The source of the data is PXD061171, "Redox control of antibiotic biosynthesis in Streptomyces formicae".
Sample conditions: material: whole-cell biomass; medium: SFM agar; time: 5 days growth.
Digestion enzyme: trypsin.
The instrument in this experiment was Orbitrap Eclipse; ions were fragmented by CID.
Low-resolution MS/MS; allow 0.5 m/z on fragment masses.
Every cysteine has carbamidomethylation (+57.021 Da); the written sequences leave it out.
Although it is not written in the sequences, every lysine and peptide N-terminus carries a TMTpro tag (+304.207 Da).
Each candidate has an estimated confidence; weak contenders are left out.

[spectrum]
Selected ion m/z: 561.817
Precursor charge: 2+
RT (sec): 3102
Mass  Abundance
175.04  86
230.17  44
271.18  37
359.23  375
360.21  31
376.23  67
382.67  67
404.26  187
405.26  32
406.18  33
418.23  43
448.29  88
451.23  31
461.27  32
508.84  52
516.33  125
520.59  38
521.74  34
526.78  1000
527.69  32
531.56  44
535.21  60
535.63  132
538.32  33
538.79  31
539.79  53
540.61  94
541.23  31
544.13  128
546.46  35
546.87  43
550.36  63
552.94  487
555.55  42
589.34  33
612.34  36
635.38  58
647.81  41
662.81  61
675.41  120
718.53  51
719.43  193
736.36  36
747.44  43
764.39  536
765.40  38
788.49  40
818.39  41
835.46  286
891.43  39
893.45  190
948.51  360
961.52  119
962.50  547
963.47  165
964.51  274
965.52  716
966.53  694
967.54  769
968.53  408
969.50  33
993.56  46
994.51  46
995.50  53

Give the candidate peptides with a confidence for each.
* VCAEALR (90%)

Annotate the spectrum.
175.04 is y1; 359.23 is y3; 376.23 is a1; 404.26 is b1; 405.26 is b1 iso1; 541.23 is y5-H2O; 552.94 is parent-H2O++; 635.38 is b3; 719.43 is y6; 736.36 is a4; 764.39 is b4; 765.40 is b4 iso1; 835.46 is b5; 948.51 is b6

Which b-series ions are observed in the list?
b1, b3, b4, b5 and b6.